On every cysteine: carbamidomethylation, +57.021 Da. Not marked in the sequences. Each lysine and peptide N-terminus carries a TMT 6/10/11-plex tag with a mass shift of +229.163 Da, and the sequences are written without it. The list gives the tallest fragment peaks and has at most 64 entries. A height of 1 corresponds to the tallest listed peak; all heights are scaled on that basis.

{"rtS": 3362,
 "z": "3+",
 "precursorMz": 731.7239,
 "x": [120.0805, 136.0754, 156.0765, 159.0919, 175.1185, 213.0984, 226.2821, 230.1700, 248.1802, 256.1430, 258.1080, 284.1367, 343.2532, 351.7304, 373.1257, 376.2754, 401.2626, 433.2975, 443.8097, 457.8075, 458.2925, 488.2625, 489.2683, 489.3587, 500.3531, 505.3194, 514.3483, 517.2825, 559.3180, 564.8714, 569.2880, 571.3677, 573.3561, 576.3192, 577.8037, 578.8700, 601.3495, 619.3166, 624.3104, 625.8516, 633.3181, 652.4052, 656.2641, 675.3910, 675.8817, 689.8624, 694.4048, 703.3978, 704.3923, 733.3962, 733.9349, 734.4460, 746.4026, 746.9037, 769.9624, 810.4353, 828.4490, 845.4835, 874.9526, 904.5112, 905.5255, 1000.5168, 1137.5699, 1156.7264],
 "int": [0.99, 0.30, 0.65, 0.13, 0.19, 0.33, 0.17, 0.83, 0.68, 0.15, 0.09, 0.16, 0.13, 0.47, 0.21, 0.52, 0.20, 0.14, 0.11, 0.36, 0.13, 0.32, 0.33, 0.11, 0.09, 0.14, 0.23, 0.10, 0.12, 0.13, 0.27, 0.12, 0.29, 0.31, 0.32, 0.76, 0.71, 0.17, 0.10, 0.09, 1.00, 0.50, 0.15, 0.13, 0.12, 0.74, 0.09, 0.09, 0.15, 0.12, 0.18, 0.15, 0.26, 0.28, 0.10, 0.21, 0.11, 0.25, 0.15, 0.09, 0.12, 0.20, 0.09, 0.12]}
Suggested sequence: KDVLIEFYAPWCGH (prob. 99%)
Modified residues: only the fixed ones
Formula: C98[13C]8H155N21[15N]2O25S
Cleavages seen: 11 of 13
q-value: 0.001
Observed mass: 2192.150 Da
Peak labels: 120.08: imm F | 230.17: whole tag | 578.87: b6^2 | 156.08: y1 | 652.41: b7^2 | 351.73: b2^2 | 457.81: b4^2 | 213.10: y2 | 136.08: imm Y | 514.35: b5^2 | 373.13: y3 | 401.26: b3^2 | 733.93: b8^2 | 656.26: y5 | 159.09: imm W | 1156.73: b6

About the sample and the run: The sample was prepared from Homo sapiens. Sample details: strain: SaOS-2; material: osteosarcoma cells; tmt mix: MST4 overexpression and empty vector control, three replicates each. Protein digestion was performed with trypsin. For these measurements the instrument was Orbitrap Fusion and fragmentation was done by HCD.